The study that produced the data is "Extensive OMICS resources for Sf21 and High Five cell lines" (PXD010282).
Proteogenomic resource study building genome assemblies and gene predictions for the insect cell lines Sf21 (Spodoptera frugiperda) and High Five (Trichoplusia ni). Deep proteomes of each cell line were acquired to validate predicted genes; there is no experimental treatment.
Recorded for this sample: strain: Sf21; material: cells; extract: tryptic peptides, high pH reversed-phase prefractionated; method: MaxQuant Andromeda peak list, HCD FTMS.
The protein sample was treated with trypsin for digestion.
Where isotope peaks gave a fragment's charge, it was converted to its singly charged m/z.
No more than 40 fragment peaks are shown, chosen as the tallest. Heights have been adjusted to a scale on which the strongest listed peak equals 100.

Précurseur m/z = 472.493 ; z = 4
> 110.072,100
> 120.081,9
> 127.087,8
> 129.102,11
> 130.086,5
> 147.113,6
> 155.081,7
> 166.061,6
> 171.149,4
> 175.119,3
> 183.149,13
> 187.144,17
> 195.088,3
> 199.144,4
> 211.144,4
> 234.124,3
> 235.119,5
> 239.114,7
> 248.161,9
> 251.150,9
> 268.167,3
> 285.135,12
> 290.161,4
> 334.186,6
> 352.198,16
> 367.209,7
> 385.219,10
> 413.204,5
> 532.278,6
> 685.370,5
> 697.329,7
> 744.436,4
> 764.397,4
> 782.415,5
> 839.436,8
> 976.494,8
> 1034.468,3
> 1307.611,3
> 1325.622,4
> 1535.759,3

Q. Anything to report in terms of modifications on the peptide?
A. No modification to report.

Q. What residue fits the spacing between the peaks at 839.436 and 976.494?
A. It works out to 137.058, which fits histidine (H) (residue mass 137.059).

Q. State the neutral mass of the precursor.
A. 1885.943 Da [(m/z − 1.00728) × 4].

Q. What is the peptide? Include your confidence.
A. TLHPLSDFHGPNSVHTK
Match confidence: secure, 99%

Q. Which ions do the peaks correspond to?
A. imm H (110.072), imm F (120.081), GP-28 internal (127.087), y1-18 (129.102), y1-17 (130.086), y1 (147.113), GP internal (155.081), PL-28 internal (183.149), a2 (187.144), HG internal (195.088), PL internal (211.144), HP internal (235.119), HT internal (239.114), y2 (248.161), LH internal (251.150), FH internal (285.135), b3-18 (334.186), b3 (352.198), y3-18 (367.209), y3 (385.219), PLSD internal (413.204), PLSDFH internal (697.329), b7 (764.397), y7 (782.415), y8 (839.436), y9 (976.494), y12-18 (1307.611), y12 (1325.622), y14 (1535.759)

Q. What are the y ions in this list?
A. y1, y2, y3, y7, y8, y9, y12 and y14.

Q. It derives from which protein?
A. ATPase H(+)-transporting accessory protein 2 (LOC118270025, A0A9R0D611, Spodoptera frugiperda), residues 217 to 233; it is shared, with other genes numbering 1.

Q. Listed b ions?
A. b3 and b7.

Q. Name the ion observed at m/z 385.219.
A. m/z 385.219 is y3: the last 3 residues (HTK), charge 1+.